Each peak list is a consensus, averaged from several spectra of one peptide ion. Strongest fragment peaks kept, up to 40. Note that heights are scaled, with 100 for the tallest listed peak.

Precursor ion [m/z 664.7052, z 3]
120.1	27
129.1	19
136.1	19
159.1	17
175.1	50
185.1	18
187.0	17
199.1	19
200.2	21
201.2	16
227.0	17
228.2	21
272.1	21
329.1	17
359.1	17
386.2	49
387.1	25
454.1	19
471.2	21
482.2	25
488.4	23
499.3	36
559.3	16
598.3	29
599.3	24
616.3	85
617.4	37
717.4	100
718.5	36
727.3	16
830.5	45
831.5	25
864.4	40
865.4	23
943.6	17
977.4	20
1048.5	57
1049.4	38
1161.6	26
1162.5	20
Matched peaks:
136.1	Y immonium
175.1	y1
359.1	b3
471.2	y4-NH3
488.4	y4
559.3	y5
598.3	y6-H2O
616.3	y6
617.4	y6 13C
717.4	y7
718.5	y7 13C
727.3	y14-NH3^2 or y14-H2O^2
830.5	y8
831.5	y8 13C
943.6	y9
Suggested sequence: KTQ(deam)YLDDIAILTGATVIR, 0.99
Molecular formula: C89H150N22O29
Theoretical neutral mass: 1991.0939 Da
Matched intensity: 46%

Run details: The sample analysed here came from Zea mays. Spectra were acquired by HCD fragmentation. MS2 resolution: low (0.5 m/z tolerance).